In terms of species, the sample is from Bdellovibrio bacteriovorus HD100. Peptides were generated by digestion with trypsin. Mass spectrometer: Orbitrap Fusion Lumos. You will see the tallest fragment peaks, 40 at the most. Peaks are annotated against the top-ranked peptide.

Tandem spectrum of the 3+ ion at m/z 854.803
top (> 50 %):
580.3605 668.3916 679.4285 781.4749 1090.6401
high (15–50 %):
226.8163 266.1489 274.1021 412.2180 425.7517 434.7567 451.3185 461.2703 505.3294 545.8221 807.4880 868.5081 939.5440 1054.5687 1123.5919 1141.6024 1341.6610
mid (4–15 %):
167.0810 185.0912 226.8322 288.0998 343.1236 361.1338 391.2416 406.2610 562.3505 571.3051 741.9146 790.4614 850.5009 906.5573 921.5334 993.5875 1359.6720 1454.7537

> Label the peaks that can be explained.
167.0810 internal PS-H2O, 185.0912 internal PS, 274.1021 internal SAD, 361.1338 internal SADS, 406.2610 b1, 412.2180 internal PSVQ, 451.3185 y1, 505.3294 b2, 545.8221 y7++, 562.3505 y2-H2O, 580.3605 y2, 668.3916 b3, 679.4285 y3, 781.4749 b4, 790.4614 y4-NH3, 807.4880 y4, 850.5009 b5-H2O, 868.5081 b5, 906.5573 y5, 921.5334 b6-H2O, 939.5440 b6, 993.5875 y6, 1054.5687 b7, 1090.6401 y7, 1123.5919 b8-H2O, 1141.6024 b8, 1341.6610 b10-H2O, 1359.6720 b10, 1454.7537 b11-H2O

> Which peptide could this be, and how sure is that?
#1 [TMTpro]-TVYISADSMSLPSVQVEK[TMTpro], 99%

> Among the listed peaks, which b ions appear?
b1, b2, b3, b4, b5, b6, b7, b8 and b10.

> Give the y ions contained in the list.
y1, y2, y3, y4, y5, y6 and y7.

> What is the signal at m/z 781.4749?
Peak at m/z 781.4749, assigned b4: the first 4 residues (TVYI), charge 1+.